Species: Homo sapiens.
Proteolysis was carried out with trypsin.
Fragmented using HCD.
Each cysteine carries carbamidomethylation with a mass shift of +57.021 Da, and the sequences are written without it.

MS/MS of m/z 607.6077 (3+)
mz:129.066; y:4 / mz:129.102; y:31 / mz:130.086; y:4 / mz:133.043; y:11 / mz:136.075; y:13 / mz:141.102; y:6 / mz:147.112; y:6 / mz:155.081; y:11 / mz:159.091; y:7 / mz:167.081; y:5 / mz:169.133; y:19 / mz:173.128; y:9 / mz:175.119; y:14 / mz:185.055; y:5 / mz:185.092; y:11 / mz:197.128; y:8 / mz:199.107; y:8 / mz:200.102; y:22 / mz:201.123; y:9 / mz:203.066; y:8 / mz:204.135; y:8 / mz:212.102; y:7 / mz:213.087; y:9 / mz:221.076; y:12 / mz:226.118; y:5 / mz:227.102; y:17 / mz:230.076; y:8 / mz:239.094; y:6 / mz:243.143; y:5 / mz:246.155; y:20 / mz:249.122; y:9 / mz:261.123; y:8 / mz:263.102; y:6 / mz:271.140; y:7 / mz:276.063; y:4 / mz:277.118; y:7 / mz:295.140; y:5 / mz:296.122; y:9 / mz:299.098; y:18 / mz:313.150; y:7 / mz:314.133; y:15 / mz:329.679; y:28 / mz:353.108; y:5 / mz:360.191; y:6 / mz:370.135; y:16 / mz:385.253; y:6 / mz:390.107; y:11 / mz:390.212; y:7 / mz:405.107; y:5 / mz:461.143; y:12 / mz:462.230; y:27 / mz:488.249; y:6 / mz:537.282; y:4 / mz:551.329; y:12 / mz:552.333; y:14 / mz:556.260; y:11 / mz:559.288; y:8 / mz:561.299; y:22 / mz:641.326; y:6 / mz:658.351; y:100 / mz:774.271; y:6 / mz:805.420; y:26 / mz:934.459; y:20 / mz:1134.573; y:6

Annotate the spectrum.
  133.043 Imm-C(cam)
  169.133 internal-PV-28
  173.128 internal-SI-28
  175.119 y1
  197.128 internal-PV
  199.107 internal-PE-28
  201.123 internal-SI
  227.102 internal-PE
  230.076 b2
  246.155 y2
  249.122 internal-EF-28
  277.118 internal-EF
  296.122 internal-PES-18
  314.133 internal-PES
  329.679 y6^2
  390.107 b3
  461.143 b4
  462.230 y4
  556.260 internal-PESIE
  561.299 y5
  641.326 y6-17
  658.351 y6
  774.271 b7
  805.420 y7
  934.459 y8
  1134.573 y10

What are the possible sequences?
1) DNCAPESIEFPVSEAR (confidence 99%)

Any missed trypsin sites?
No missed cleavages.

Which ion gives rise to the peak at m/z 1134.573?
m/z 1134.573 represents y10, namely the last 10 residues (SIEFPVSEAR), charge 1+.

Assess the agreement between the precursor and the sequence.
Using the theoretical m/z of 607.6088, one obtains an error of -1.9 ppm.